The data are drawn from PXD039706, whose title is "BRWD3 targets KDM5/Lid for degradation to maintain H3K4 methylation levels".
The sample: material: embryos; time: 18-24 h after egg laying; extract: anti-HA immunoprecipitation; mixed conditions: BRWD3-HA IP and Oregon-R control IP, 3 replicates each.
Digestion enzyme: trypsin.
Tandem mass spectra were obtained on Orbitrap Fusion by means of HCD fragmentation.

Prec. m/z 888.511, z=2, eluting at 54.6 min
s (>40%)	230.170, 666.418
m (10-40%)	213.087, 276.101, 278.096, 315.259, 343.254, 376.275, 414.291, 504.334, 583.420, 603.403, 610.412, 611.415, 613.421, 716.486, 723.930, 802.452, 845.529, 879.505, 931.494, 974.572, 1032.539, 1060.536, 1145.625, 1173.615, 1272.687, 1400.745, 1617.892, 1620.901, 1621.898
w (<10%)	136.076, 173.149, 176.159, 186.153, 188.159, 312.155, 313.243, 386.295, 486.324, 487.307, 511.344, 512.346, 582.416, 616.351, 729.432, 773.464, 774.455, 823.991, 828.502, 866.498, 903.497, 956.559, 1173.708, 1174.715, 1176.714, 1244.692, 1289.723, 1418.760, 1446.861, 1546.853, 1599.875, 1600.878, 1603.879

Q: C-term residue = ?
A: K = lysine.

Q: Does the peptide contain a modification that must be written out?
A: Yes, this peptide carries acetylation on the N-terminus, a TMT 6/10/11-plex tag on K5 and a TMT 6/10/11-plex tag on K11.

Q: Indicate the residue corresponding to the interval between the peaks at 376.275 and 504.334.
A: A difference of 128.059 is observed; it matches glutamine (Q), residue mass 128.059.

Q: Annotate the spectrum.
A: 213.09 -> b2-H2O | 230.17 -> intact tag | 312.16 -> b3-H2O | 376.28 -> y1 | 486.32 -> y2-H2O | 487.31 -> y2-NH3 | 504.33 -> y2 | 603.40 -> y3 | 616.35 -> int K[+229.1629]EE | 666.42 -> y7(2+) | 716.49 -> y4 | 723.93 -> y8(2+) | 729.43 -> int K[+229.1629]EEL | 773.46 -> y9(2+) | 774.46 -> a5 | 802.45 -> b5 | 823.99 -> y10(2+) | 828.50 -> y5-NH3 | 845.53 -> y5 | 879.51 -> precursor-H2O(2+) | 903.50 -> a6 | 931.49 -> b6 | 956.56 -> y6-H2O | 974.57 -> y6 | 1032.54 -> a7 | 1060.54 -> b7 | 1145.63 -> a8 | 1173.62 -> b8 | 1244.69 -> a9 | 1272.69 -> b9 | 1400.75 -> b10 | 1446.86 -> y8

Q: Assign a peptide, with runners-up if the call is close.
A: [+42.0106]-STVDK[+229.1629]EELVQK[+229.1629] [confident, 99%]